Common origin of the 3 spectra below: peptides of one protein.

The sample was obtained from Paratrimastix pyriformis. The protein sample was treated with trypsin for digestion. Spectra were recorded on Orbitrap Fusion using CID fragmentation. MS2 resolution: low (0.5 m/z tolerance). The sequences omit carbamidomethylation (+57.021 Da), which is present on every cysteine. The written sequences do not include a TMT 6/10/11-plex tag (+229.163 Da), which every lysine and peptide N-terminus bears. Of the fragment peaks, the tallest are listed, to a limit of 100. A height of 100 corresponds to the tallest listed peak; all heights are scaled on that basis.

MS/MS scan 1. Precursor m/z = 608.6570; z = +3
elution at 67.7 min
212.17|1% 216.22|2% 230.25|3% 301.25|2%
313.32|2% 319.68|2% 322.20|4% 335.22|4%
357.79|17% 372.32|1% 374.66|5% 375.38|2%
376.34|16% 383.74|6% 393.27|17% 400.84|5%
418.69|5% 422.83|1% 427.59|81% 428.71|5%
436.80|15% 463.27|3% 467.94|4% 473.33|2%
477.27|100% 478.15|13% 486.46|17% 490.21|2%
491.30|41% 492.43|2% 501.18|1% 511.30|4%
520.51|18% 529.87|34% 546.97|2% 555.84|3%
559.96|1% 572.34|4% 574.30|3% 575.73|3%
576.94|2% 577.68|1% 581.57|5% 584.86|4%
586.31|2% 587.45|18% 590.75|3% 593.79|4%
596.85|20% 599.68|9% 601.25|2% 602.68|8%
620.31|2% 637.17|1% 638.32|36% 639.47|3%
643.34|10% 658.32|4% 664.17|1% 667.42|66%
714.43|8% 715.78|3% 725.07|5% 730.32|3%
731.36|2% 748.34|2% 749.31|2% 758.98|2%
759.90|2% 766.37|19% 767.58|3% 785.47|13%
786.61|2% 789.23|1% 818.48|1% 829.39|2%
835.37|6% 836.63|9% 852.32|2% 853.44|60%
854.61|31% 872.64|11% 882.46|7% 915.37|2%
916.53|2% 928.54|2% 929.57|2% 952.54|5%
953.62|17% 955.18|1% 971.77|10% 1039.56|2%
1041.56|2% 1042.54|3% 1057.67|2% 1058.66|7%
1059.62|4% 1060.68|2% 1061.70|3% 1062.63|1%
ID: EAAAAAASVSQM[Oxidation]DK
Reliability: confident
Fragment ions:
y1 376.34
y2 491.30
y3 638.32
y4 766.37
y5 853.44
y6 952.54
y7 1039.56
y7²⁺ 520.51
y8²⁺ 555.84
b4 572.34
b5 643.34
b6 714.43
b6²⁺ 357.79
b7 785.47
b7²⁺ 393.27
b8²⁺ 436.80
b9²⁺ 486.46
b10 1058.66
b10²⁺ 529.87
b11²⁺ 593.79
b12²⁺ 667.42
y3-H2O 620.31
b9-H2O 953.62
y5²⁺ or b8-H2O²⁺ 427.59
y2 13C 492.43
y3 13C 639.47
b7 13C 786.61
y5 13C 854.61
b10 13C 1059.62

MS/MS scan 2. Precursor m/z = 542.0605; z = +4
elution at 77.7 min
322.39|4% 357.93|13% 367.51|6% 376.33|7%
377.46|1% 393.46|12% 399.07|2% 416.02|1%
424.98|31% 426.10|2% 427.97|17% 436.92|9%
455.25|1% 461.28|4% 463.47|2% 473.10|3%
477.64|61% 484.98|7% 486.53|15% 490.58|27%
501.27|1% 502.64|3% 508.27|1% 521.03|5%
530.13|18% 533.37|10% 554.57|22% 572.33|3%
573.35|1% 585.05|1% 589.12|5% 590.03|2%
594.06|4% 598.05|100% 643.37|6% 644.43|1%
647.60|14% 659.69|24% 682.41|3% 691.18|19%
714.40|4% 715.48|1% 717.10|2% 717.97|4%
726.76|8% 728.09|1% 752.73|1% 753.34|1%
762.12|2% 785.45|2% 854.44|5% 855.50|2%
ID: EAAAAAASVSQMDKK
Reliability: confident
Fragment ions:
y1 376.33
y3²⁺ 424.98
y4²⁺ 490.58
y5²⁺ 554.57
y6²⁺ 598.05
y7²⁺ 647.60
y8²⁺ 691.18
y10²⁺ 762.12
b4 572.33
b5 643.37
b6 714.40
b6²⁺ 357.93
b7 785.45
b7²⁺ 393.46
b8²⁺ 436.92
b9²⁺ 486.53
b10²⁺ 530.13
b11²⁺ 594.06
b12²⁺ 659.69
b8-H2O 854.44
b8-H2O²⁺ 427.97
b9-H2O²⁺ 477.64
y1 13C 377.46
b4 13C 573.35
b5 13C 644.43
b8-H2O 13C 855.50

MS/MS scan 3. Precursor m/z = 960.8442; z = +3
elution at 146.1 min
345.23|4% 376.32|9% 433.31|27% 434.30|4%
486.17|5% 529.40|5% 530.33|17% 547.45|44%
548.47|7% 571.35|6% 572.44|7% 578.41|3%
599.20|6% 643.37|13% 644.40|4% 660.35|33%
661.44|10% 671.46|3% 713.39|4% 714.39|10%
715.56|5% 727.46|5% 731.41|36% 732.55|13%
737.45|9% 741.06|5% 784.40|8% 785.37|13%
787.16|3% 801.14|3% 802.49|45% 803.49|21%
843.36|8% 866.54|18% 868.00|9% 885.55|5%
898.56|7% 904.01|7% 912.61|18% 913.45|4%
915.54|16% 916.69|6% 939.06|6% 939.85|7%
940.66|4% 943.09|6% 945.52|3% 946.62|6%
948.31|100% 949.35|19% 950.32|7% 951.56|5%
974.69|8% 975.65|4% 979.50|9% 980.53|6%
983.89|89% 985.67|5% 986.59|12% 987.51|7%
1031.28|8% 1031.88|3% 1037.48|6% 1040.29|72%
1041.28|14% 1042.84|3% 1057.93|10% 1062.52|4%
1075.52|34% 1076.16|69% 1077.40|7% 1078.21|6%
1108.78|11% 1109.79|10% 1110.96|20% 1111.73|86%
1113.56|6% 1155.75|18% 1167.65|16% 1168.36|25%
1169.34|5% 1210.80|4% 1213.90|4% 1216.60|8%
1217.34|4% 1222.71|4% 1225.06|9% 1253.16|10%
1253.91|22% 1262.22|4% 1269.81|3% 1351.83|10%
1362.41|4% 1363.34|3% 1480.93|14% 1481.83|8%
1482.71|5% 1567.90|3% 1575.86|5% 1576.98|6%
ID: GFGFVELENEESQQAAIAALNGK
Reliability: confident
Fragment ions:
y1 376.32
y2 433.31
y3 547.45
y4 660.35
y5 731.41
y6 802.49
y7 915.54
y8 986.59
b5 737.45
b6 866.54
b7 979.50
b8 1108.78
b9 1222.71
b10 1351.83
b11 1480.93
b11²⁺ 741.06
b12 1567.90
b14²⁺ 912.61
b15²⁺ 948.31
b16²⁺ 983.89
b17²⁺ 1040.29
b18²⁺ 1075.52
b19²⁺ 1110.96
b21²⁺ 1225.06
b22²⁺ 1253.16
y3-NH3 530.33
y4-NH3 643.37
y5-NH3 714.39
y7-NH3 898.56
b16-H2O²⁺ 974.69
b20²⁺ or y10-H2O 1167.65
y3 13C 548.47
y4-NH3 13C 644.40
y4 13C 661.44
y5-NH3 13C 715.56
y5 13C 732.55
y6 13C 803.49
y7 13C 916.69
b7 13C 980.53
y8 13C 987.51
b11 13C 1481.83

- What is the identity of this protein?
  Single-stranded TG1-3 DNA-binding protein (PAPYR_3937, A0ABQ8UKZ5).

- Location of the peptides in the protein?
  EAAAAAASVSQMDK (51-64), EAAAAAASVSQMDKK (51-65), GFGFVELENEESQQAAIAALNGK (205-227).

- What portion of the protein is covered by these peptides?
  Coverage 14% (38/274 residues).